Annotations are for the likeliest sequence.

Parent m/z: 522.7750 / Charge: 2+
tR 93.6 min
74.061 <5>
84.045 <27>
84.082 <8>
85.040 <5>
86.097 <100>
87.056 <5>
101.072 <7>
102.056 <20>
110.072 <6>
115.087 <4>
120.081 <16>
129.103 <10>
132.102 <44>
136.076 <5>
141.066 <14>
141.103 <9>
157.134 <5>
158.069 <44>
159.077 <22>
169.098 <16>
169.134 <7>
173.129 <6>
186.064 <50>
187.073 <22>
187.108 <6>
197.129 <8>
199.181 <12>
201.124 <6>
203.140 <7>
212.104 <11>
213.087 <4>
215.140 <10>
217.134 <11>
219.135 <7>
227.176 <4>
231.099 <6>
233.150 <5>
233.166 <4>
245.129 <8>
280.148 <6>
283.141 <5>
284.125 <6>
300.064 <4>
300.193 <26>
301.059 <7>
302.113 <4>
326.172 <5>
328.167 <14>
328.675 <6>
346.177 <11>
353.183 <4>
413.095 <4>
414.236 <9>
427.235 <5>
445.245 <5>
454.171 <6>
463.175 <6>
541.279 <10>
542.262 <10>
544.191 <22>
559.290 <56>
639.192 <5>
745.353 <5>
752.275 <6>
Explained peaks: imm. L/I at 86.097; internal PFTVN at 559.290; y1 at 132.102; imm. E-H2O at 84.045; y3 at 300.193; a2 at 159.077; b2 at 187.073; imm. E at 102.056; imm. F at 120.081; internal PFT-H2O at 328.167; internal PFT at 346.177; y4 at 414.236; y2 at 203.140; b3 at 284.125; b7 at 745.353; imm. T at 74.061; internal NPA at 283.141; internal PFTV at 445.245; imm. N at 87.056
Possible identities:
* GEPFTVNPAL [0.99]
Theoretical neutral mass: 1043.5288 Da
Bond coverage: 6 of 9
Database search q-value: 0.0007
Measured neutral mass: 1043.535 Da

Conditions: The sample derives from Homo sapiens. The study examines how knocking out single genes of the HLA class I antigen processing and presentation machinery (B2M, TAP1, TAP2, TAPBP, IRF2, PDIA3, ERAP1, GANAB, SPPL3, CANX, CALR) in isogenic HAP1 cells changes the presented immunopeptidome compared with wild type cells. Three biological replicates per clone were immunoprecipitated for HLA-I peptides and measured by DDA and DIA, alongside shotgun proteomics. The sample: strain: HAP1; material: cultured cells; extract: HLA class I immunopeptides (W6/32 immunoprecipitation). These are peptides measured without any protease digest. Instrument: Q Exactive HF; fragmentation: HCD.